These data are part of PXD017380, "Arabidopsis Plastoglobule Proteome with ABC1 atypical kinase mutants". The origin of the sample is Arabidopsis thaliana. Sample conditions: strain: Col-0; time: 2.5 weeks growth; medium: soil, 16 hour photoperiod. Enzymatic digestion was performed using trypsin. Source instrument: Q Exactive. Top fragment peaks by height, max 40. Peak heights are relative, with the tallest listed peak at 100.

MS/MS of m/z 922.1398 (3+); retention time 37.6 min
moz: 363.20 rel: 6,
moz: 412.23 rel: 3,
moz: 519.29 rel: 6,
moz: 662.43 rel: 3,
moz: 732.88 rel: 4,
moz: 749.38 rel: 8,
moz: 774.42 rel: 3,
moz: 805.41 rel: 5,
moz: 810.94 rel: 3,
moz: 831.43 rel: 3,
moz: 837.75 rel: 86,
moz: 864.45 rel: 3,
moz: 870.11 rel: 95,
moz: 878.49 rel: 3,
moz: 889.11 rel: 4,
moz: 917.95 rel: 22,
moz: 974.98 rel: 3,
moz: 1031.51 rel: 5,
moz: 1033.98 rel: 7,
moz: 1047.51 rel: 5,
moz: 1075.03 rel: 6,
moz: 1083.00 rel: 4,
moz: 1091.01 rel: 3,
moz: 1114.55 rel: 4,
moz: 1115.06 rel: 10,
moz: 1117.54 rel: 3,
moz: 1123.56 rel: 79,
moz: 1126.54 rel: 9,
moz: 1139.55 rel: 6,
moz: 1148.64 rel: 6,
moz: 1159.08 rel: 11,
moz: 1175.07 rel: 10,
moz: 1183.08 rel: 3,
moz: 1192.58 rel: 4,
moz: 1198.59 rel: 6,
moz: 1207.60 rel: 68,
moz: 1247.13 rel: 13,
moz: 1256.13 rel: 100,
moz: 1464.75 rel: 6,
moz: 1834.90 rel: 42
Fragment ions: nothing assigned
Top candidate: none found
Neutral mass: 2763.398 Da